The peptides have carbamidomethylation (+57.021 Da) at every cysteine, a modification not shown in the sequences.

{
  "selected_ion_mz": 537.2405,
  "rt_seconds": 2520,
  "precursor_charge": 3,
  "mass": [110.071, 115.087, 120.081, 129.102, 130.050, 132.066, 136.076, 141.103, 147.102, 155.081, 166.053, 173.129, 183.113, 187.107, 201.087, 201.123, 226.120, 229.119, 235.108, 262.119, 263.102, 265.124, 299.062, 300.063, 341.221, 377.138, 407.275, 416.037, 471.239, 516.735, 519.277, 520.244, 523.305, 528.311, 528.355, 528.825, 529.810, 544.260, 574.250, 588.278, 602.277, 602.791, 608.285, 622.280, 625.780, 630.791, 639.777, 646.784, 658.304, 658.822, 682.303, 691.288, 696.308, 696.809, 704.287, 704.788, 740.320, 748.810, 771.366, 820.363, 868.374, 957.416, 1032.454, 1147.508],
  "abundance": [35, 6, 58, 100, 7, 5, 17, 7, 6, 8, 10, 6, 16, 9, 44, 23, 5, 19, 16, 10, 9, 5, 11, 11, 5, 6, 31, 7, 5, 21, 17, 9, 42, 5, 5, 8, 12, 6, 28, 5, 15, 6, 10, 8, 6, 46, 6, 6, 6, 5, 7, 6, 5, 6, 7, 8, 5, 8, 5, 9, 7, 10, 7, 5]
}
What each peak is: imm H (110.07); imm F (120.08); imm Y (136.08); y2-H2O (201.09); a2 (201.12); b2 (229.12); b9 2+ (602.28); b10-NH3 2+ (622.28); b10 2+ (630.79); y11-H2O 2+ (682.30); y11 2+ (691.29); b11 2+ (696.31); b11 2+ isotope (696.81); y12 2+ (748.81); y7 (820.36); y8 (957.42)
Sequences that fit:
  LDFNYHRQEGMEA | confident
Elemental formula: C69H100N20O23S | Theoretical neutral mass: 1608.6991 Da | Share of listed intensity explained: 36% | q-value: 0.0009 | Protein match: Carboxypeptidase M (CPM, P14384) | Taxon: Homo sapiens | Stretches of unproven order: F3-Y5, R7-E9, E12-A13

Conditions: Origin (species): Homo sapiens. The study asks how the H3K27M histone mutation shapes HLA class I peptide presentation in paediatric diffuse midline glioma. Patient-derived H3K27M-mutant cell lines and isogenic lines with the mutant allele knocked out were profiled by immunopeptidomics, basal and after IFN-gamma stimulation. This subset holds the untreated BT245 parental and knockout samples, each as two acetonitrile fraction pools. Cell pellets lysed in CHAPS buffer; HLA-I complexes immunoprecipitated with W6/32 on magnetic protein A beads; acid elution, C18 cleanup, stepwise acetonitrile fractions pooled into three pools; nanoLC C18 90-min gradient, Orbitrap Exploris 480 DDA, HCD. The sample: strain: BT245; material: cells; genotype: H3K27M knockout (mutant H3F3A allele disrupted); health: diffuse midline glioma, H3K27-altered; treatment: untreated; medium: tumour stem medium; extract: HLA class I immunoprecipitation (W6/32). No protease step here; the peptides were measured undigested. Instrument: Orbitrap Exploris 480 (fragmentation by HCD).